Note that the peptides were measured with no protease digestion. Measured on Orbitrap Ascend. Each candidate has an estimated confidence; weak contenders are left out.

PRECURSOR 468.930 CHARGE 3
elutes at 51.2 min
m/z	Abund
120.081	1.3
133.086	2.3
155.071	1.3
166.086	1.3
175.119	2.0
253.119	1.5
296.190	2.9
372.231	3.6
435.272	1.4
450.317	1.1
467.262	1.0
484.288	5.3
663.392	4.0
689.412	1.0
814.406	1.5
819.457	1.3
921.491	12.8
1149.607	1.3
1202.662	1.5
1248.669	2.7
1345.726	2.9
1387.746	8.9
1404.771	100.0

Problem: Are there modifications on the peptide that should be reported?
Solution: None.

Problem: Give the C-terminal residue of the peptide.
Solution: R (arginine).

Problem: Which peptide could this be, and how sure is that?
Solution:
- RVLDTNDRFLR (99%)

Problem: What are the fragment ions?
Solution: b2-NH3 2+ (120.081), y1 (175.119), y4 2+ (296.190), y3 (435.272), b4-NH3 (467.262), b4 (484.288), b7 (814.406), y7 (921.491), y9 (1149.607), y10 (1248.669), prec (1404.771)

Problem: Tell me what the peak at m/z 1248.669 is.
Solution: m/z 1248.669 represents y10, namely the last 10 residues (VLDTNDRFLR), charge 1+.